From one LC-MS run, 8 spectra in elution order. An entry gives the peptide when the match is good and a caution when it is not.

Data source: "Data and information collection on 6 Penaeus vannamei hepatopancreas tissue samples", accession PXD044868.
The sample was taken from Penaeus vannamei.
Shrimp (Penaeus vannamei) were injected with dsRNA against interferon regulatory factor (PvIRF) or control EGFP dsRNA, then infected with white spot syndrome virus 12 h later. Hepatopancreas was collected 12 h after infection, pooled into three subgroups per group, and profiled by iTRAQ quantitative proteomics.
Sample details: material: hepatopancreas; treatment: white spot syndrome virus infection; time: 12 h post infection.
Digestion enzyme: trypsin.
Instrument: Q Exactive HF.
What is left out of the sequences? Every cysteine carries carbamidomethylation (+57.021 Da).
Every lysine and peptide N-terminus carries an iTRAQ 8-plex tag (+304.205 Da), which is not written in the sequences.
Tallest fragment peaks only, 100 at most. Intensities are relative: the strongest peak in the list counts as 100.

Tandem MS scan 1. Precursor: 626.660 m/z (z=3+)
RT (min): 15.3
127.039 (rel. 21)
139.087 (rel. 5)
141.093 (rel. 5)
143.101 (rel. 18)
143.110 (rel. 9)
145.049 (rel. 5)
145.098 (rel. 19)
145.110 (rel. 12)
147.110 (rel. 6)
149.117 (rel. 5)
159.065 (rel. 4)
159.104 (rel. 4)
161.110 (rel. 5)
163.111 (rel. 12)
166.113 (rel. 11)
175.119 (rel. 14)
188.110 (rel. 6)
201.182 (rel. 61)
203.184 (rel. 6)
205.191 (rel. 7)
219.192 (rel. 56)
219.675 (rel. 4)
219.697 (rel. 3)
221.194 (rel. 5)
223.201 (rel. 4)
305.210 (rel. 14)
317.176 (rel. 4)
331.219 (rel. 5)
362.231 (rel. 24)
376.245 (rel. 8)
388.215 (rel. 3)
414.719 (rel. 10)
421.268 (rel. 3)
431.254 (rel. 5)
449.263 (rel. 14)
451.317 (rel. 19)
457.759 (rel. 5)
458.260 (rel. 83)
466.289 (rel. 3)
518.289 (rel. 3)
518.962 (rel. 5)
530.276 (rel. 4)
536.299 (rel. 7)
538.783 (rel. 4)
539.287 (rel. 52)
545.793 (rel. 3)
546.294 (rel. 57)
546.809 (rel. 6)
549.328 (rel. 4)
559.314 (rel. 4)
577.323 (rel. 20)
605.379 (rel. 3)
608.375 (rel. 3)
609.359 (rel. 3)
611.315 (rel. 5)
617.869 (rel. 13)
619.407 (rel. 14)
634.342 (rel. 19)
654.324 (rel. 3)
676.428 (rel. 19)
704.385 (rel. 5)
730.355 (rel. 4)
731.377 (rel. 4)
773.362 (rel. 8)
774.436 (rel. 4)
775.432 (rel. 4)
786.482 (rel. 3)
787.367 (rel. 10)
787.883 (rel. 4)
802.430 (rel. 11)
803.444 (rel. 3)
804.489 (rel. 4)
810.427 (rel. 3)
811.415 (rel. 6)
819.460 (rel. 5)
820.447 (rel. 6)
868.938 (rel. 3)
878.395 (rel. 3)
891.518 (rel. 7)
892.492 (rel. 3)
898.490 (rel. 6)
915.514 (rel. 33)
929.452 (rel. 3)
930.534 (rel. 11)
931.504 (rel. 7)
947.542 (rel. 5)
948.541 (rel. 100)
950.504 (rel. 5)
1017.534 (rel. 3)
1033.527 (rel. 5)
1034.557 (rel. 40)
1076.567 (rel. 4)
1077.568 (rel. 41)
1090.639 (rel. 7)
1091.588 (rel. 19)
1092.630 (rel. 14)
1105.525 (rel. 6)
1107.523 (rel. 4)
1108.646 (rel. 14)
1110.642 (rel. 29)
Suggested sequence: GSSPAASSTPPTSDRR (fairly confident)
Interpreted peaks:
* 175.119 = y(1)
* 331.219 = y(2)
* 166.113 = y(2)^2
* 731.377 = y(6)
* 414.719 = y(7)^2
* 362.231 = b(1)
* 449.263 = b(2)
* 536.299 = b(3)
* 704.385 = b(5)
* 775.432 = b(6)
* 810.427 = y(7)-H2O
* 811.415 = y(7)-NH3
* 431.254 = b(2)-H2O
* 518.289 = b(3)-H2O
* 421.268 = a(2)
* 305.210 = whole tag

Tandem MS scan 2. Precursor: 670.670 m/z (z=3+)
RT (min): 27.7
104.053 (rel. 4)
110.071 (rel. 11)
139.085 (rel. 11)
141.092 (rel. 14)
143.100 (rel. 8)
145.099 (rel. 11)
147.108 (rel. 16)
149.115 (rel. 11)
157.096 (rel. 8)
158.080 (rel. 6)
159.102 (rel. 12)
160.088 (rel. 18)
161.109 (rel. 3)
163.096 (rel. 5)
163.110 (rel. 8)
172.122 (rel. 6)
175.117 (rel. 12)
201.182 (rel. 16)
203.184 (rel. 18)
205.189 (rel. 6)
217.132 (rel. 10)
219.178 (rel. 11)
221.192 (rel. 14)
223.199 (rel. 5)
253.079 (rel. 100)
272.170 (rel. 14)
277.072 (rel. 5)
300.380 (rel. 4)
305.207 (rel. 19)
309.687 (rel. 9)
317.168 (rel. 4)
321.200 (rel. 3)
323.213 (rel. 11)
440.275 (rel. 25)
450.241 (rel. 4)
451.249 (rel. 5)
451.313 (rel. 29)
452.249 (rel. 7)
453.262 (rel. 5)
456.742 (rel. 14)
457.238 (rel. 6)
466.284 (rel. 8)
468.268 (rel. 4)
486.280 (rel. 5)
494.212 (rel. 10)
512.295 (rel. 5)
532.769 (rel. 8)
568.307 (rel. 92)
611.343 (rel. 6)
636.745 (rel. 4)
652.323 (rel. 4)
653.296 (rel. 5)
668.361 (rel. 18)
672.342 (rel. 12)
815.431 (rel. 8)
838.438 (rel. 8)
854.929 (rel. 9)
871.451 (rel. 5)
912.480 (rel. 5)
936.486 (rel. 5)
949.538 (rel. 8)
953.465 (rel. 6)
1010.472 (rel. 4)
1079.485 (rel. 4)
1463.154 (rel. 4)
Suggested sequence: unassigned

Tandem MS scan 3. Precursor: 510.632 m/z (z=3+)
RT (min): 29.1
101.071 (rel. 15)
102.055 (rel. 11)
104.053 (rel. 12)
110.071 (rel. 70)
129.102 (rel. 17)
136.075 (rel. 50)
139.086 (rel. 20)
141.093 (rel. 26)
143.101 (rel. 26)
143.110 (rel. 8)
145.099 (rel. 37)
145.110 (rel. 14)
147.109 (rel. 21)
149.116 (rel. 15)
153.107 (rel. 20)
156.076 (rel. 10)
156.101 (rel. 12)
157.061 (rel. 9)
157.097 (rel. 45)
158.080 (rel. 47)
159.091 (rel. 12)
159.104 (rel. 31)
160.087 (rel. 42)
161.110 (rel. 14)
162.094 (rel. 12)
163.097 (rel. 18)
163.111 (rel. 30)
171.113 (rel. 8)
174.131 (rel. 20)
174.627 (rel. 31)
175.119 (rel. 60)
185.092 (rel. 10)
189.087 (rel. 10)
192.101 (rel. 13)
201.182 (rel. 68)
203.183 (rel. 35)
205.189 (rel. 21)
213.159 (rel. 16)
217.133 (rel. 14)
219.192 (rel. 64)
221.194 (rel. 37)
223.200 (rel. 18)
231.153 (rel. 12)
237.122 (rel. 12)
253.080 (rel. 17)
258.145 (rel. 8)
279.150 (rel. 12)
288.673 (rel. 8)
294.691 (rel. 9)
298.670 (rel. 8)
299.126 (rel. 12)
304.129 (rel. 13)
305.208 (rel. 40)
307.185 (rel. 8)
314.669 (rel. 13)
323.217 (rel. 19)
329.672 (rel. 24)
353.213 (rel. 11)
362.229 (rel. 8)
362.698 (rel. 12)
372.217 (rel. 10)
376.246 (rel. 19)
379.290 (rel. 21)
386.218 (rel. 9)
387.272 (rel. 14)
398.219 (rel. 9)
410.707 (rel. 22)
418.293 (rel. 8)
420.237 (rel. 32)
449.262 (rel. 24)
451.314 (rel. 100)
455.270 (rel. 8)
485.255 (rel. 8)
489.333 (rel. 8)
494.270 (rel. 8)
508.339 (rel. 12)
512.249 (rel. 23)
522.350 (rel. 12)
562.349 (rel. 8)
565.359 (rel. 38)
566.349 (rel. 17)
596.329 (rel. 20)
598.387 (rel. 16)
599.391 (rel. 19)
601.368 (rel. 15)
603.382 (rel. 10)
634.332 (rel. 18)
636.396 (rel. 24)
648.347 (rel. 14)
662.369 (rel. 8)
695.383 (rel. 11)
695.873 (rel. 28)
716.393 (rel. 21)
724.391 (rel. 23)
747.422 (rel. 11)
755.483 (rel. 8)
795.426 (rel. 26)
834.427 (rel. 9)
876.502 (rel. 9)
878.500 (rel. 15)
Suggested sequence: SGFQAVANK (fairly confident)
Interpreted peaks:
* 451.314 = y(1)
* 565.359 = y(2)
* 636.396 = y(3)
* 449.262 = b(2)
* 596.329 = b(3)
* 724.391 = b(4)
* 795.426 = b(5)
* 101.071 = immonium Q

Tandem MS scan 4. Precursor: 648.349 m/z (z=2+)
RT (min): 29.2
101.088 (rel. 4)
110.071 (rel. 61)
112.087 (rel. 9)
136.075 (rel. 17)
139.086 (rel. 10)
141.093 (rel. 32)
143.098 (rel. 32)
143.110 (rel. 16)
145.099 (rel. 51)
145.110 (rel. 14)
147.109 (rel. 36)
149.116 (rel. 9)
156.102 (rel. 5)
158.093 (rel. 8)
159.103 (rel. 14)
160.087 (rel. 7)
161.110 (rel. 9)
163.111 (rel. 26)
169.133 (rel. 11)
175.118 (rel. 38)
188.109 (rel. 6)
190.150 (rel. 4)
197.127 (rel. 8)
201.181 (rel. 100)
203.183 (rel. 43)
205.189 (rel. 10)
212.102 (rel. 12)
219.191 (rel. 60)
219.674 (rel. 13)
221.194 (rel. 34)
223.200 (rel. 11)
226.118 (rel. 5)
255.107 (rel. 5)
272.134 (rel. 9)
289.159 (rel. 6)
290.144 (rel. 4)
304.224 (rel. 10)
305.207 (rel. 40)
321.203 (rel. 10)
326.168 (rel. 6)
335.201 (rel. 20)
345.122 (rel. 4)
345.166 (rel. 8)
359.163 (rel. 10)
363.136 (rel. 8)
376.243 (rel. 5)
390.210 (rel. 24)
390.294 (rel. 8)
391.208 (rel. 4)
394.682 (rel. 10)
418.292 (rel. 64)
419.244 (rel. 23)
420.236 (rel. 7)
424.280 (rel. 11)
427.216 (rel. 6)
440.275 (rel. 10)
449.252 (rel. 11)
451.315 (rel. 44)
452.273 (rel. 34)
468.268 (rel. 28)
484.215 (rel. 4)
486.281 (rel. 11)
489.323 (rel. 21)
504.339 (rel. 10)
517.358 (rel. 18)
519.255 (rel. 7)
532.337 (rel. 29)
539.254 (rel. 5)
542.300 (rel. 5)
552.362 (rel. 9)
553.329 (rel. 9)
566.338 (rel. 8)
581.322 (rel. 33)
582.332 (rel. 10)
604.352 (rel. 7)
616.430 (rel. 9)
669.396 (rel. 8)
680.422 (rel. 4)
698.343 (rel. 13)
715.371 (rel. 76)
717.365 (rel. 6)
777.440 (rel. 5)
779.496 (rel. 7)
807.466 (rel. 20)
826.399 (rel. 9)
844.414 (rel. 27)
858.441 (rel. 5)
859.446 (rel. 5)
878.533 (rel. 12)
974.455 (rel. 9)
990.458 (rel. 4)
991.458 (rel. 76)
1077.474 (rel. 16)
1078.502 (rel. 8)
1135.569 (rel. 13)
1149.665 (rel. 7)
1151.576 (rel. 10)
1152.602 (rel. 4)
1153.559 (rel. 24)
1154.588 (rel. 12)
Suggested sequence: FEPVETNR (fairly confident)
Interpreted peaks:
* 175.118 = y(1)
* 289.159 = y(2)
* 390.210 = y(3)
* 519.255 = y(4)
* 715.371 = y(6)
* 844.414 = y(7)
* 452.273 = b(1)
* 581.322 = b(2)
* 777.440 = b(4)
* 158.093 = y(1)-NH3
* 272.134 = y(2)-NH3
* 698.343 = y(6)-NH3
* 826.399 = y(7)-H2O
* 424.280 = a(1)
* 553.329 = a(2)
* 112.087 = immonium R-NH3

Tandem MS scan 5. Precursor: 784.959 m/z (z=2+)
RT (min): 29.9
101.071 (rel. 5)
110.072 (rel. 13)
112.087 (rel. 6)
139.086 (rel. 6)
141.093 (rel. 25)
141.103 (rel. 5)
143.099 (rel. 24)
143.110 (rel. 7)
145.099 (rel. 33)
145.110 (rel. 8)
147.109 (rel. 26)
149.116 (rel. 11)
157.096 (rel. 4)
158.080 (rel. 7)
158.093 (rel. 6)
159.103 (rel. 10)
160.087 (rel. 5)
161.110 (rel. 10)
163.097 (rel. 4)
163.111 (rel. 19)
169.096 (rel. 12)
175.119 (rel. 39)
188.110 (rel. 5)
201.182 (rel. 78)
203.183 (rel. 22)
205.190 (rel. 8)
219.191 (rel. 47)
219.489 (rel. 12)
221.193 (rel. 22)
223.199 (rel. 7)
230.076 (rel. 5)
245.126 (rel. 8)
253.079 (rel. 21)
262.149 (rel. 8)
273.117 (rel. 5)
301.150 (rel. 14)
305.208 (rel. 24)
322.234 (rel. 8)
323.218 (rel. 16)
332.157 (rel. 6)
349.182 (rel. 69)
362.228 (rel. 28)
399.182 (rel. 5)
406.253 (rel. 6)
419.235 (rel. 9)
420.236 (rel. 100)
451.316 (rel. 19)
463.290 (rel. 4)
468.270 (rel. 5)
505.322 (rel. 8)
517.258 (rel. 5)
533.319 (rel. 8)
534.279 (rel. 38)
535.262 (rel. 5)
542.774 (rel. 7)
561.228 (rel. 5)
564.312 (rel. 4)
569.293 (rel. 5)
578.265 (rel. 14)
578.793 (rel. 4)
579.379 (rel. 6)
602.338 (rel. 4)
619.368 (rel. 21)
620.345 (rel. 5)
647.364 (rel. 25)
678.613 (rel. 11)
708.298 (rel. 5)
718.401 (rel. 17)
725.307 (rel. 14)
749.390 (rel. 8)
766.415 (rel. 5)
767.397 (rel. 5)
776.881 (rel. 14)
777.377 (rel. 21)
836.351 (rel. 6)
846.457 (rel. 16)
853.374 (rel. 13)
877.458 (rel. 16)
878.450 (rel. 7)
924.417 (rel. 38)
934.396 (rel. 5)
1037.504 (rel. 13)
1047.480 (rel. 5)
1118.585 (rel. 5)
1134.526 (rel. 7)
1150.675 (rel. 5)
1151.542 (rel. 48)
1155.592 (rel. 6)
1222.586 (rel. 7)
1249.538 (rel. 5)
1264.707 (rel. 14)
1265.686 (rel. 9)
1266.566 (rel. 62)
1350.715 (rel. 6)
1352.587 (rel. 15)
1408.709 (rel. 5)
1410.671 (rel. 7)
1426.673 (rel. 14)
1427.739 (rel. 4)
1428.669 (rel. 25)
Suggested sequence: DLSEQIQK (leaning)
Interpreted peaks:
* 451.316 = y(1)
* 579.379 = y(2)
* 420.236 = b(1)
* 533.319 = b(2)
* 620.345 = b(3)
* 749.390 = b(4)
* 877.458 = b(5)
* 1118.585 = b(7)
* 602.338 = b(3)-H2O
* 505.322 = a(2)
* 101.071 = immonium Q
* 305.208 = whole tag

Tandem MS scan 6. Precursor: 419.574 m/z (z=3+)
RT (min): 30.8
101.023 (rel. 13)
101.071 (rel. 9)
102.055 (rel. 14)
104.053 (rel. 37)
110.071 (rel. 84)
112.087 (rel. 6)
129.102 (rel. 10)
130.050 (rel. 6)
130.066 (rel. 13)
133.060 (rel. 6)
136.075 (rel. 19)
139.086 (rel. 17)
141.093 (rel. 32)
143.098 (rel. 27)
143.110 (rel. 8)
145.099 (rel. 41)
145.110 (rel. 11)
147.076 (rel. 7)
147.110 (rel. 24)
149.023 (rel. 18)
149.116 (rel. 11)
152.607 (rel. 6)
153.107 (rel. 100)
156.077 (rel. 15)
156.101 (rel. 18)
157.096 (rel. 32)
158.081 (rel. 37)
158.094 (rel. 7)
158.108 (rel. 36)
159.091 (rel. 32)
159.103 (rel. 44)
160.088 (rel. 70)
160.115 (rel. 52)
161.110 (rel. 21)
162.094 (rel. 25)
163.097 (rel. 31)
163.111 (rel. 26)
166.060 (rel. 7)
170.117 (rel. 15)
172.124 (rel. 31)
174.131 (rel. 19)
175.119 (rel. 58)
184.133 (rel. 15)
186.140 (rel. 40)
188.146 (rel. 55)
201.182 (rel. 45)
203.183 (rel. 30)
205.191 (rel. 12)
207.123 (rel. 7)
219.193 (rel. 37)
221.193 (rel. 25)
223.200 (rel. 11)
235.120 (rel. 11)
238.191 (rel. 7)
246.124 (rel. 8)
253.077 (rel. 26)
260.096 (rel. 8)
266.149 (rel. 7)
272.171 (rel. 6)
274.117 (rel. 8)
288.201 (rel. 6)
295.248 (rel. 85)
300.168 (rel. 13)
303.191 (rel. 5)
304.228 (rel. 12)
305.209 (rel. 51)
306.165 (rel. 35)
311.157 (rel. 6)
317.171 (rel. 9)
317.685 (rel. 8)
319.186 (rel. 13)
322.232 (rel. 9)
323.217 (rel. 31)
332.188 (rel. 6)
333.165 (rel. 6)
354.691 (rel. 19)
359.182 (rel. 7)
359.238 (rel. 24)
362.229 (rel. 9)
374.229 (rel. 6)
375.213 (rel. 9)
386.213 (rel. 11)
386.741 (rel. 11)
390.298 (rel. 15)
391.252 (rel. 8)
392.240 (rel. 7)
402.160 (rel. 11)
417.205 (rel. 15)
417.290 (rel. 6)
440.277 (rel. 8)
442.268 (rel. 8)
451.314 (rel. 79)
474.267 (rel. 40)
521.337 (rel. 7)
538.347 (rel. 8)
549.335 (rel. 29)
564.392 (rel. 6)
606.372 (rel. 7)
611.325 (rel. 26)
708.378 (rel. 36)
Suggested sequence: LMPHDLAR (leaning)
Interpreted peaks:
* 175.119 = y(1)
* 359.238 = y(3)
* 474.267 = y(4)
* 611.325 = y(5)
* 306.165 = y(5)^2
* 708.378 = y(6)
* 354.691 = y(6)^2
* 549.335 = b(2)
* 158.094 = y(1)-NH3
* 390.298 = a(1)
* 521.337 = a(2)
* 104.053 = immonium M
* 110.071 = immonium H
* 112.087 = immonium R-NH3

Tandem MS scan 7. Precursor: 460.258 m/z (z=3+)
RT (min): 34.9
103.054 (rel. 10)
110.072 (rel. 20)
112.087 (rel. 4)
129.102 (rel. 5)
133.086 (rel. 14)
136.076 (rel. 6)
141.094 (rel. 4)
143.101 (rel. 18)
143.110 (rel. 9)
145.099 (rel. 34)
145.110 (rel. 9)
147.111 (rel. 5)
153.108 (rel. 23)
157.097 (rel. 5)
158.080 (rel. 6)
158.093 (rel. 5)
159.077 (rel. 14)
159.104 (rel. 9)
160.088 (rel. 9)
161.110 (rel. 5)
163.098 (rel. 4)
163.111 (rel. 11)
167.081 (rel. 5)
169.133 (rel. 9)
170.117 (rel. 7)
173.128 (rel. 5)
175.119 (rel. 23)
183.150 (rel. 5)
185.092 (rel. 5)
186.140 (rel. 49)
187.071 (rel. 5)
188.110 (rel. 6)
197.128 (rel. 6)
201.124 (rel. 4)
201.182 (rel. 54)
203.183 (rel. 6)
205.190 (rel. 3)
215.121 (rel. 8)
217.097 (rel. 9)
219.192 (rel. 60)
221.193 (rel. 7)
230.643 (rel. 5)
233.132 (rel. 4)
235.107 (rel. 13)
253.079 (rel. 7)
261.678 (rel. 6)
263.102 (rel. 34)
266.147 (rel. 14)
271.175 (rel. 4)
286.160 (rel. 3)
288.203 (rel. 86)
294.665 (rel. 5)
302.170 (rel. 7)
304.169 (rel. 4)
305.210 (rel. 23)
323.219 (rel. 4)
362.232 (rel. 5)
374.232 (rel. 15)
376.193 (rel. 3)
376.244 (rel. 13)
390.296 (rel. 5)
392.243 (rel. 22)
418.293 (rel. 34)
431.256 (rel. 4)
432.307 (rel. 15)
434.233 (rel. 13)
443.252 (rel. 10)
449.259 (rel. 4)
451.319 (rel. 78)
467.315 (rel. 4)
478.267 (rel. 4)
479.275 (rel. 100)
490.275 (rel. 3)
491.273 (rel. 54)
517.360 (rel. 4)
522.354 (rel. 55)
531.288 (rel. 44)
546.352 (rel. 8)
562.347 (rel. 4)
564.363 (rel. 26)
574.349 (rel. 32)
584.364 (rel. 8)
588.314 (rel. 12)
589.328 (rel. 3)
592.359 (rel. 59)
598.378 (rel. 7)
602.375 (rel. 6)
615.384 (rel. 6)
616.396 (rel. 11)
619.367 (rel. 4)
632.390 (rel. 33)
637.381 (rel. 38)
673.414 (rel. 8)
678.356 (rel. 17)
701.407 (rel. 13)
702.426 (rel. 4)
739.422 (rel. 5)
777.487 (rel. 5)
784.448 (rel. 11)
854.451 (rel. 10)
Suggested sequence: ADPIFPSATR (leaning)
Interpreted peaks:
* 175.119 = y(1)
* 434.233 = y(4)
* 531.288 = y(5)
* 266.147 = y(5)^2
* 678.356 = y(6)
* 376.244 = b(1)
* 491.273 = b(2)
* 701.407 = b(4)
* 158.093 = y(1)-NH3
* 673.414 = a(4)
* 112.087 = immonium R-NH3
* 305.210 = whole tag

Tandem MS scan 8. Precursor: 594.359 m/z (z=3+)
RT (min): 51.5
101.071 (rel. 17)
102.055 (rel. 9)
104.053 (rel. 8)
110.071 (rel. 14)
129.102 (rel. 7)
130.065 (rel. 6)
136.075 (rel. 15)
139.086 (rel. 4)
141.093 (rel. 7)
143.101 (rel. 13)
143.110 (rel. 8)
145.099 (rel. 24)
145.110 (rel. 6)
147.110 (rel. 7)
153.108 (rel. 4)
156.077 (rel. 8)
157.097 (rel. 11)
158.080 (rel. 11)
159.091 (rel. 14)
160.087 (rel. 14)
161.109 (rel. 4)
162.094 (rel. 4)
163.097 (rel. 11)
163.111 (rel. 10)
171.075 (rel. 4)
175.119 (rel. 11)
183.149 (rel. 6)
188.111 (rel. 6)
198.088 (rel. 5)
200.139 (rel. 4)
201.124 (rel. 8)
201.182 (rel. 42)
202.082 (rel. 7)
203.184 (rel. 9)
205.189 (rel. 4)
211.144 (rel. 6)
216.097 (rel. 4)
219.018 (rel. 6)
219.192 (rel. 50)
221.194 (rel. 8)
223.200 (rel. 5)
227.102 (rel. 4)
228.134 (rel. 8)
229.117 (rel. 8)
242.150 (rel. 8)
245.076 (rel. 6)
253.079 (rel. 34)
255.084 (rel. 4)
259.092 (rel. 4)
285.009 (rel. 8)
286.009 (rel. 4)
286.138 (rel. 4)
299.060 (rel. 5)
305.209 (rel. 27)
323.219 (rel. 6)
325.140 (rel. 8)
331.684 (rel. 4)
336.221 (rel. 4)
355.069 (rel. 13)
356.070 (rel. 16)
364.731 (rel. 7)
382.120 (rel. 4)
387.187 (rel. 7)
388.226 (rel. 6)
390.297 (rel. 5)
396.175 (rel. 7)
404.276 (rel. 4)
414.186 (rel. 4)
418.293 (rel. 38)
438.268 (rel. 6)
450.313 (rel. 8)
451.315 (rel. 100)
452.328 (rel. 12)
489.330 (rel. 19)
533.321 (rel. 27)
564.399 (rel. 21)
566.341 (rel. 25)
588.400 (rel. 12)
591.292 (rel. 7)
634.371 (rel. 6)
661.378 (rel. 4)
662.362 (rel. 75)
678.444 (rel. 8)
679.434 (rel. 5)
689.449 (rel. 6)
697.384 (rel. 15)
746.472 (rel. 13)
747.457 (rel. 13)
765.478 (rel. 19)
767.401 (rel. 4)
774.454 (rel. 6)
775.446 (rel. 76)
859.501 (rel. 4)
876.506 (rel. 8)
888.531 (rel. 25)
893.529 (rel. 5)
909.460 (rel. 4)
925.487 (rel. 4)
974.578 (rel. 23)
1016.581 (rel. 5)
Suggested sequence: no peptide assigned